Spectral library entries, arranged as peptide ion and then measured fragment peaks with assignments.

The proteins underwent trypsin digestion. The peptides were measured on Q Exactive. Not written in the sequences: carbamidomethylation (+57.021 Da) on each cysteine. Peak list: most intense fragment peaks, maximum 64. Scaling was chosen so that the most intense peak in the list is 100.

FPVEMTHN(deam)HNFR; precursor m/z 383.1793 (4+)
120.081 | 100 <imm(F)>
128.107 | 4
129.102 | 21
130.086 | 10
136.076 | 13
141.066 | 3
143.118 | 5
147.113 | 19
156.077 | 6
158.093 | 2 <y1-NH3>
159.077 | 4
167.081 | 2
169.133 | 21 <internal PV-CO>
173.128 | 3
175.119 | 14 <y1>
181.133 | 2
183.113 | 2
185.092 | 3
187.072 | 2
187.144 | 3
197.128 | 8 <internal PV>
199.180 | 17
201.123 | 7 <internal VE-CO>
215.139 | 5
217.134 | 2 <a2>
225.098 | 3 <internal HN(deam)-CO>
225.196 | 3
227.176 | 2
229.118 | 6 <internal VE>
233.095 | 4 <internal MT>
234.125 | 3
235.083 | 2
239.114 | 4 <internal TH>
243.133 | 8
246.181 | 9
252.109 | 3 <internal HN>
253.092 | 6 <internal HN(deam)>
260.195 | 3
265.118 | 5
287.148 | 7 <y4²⁺>
293.113 | 7
322.187 | 6 <y2>
326.171 | 5 <internal PVE>
354.143 | 2 <internal THN(deam)>
404.185 | 6
406.197 | 5
409.247 | 5
413.188 | 5 <y6²⁺>
419.203 | 3 <y3-NH3>
436.231 | 10 <y3>
463.717 | 2 <y7²⁺>
520.279 | 4
523.265 | 4
538.289 | 9
556.261 | 3 <y4-NH3>
573.289 | 27 <y4>
579.350 | 2
584.751 | 4 <y9-H2O²⁺>
642.316 | 2
651.372 | 9
670.305 | 3
671.298 | 2
688.316 | 15 <y5>
825.376 | 3 <y6>
Reliability: confident

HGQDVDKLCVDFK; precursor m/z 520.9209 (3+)
120.081 | 35 <imm(F)>
124.040 | 4
129.102 | 100 <y1-H2O>
130.066 | 6
130.086 | 42 <y1-NH3>
132.081 | 6
133.043 | 6 <imm(C(cam))>
136.076 | 39
141.066 | 4
141.102 | 7
143.118 | 17
147.113 | 58 <y1>
159.092 | 4
167.094 | 5 <a2>
169.097 | 8
171.112 | 6
173.128 | 6
175.119 | 13
181.097 | 5
185.165 | 5
186.088 | 4
187.088 | 4
187.107 | 4
195.088 | 18 <b2>
198.088 | 9
199.107 | 8
201.123 | 4
205.064 | 8
218.150 | 4
226.119 | 9
227.103 | 7
232.111 | 10
233.129 | 5
242.186 | 5
244.165 | 7
249.159 | 5
258.145 | 4
260.107 | 5
260.197 | 15
261.124 | 9
261.158 | 6
262.085 | 17
274.123 | 6
275.175 | 8
276.174 | 5
283.176 | 8
288.204 | 4
294.181 | 28 <y2>
301.114 | 5 <internal GQD>
305.136 | 6 <b3-H2O>
307.144 | 10
317.218 | 12
323.146 | 4 <b3>
347.175 | 7
375.131 | 9 <internal CVD>
409.209 | 6 <y3>
422.240 | 5
430.254 | 8
438.172 | 18 <b4>
457.277 | 68
537.243 | 7 <b5>
652.267 | 12 <b6>
668.302 | 6 <y5>
781.390 | 6 <y6>
Reliability: confident